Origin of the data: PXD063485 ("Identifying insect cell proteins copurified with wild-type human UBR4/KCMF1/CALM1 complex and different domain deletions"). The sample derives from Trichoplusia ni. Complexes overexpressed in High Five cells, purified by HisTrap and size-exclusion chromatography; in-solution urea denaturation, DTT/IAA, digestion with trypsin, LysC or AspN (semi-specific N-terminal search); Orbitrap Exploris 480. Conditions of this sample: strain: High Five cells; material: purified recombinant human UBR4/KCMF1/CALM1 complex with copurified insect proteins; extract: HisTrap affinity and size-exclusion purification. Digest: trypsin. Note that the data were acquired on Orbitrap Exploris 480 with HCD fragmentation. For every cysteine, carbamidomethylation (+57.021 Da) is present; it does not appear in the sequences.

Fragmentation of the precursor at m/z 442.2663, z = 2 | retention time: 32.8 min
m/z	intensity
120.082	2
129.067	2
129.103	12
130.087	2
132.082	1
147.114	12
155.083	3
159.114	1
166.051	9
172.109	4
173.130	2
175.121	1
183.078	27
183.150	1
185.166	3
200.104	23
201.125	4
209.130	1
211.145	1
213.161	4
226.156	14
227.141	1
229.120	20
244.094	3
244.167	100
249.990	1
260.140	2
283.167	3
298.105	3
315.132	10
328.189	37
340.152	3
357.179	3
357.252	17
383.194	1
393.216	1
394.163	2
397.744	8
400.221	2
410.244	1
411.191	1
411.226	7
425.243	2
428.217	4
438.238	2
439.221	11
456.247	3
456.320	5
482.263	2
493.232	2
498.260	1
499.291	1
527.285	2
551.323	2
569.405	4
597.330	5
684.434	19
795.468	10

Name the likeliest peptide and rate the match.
{"AQDLVIPK": "99%"}

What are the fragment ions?
129.103 is y1-H2O | 130.087 is y1-NH3 | 147.114 is y1 | 172.109 is a2 | 183.078 is b2-NH3 | 183.150 is internal IP-CO | 185.166 is internal LV-CO | 200.104 is b2 | 201.125 is internal DL-CO | 211.145 is internal IP | 213.161 is internal LV | 226.156 is y2-H2O | 227.141 is y2-NH3 | 229.120 is internal DL | 244.094 is internal QD | 244.167 is y2 | 298.105 is b3-NH3 | 315.132 is b3 | 328.189 is internal DLV | 357.179 is internal QDL | 357.252 is y3 | 397.744 is y7-H2O 2+ | 400.221 is a4 | 411.191 is b4-NH3 | 428.217 is b4 | 456.247 is internal QDLV | 456.320 is y4 | 499.291 is a5 | 527.285 is b5 | 569.405 is y5 | 684.434 is y6 | 795.468 is y7-NH3

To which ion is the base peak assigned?
At m/z 244.167 the ion is y2, which denotes the last 2 residues (PK), charge 1+.

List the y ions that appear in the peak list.
y1, y2, y3, y4, y5 and y6.

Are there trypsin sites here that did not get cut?
Zero missed sites.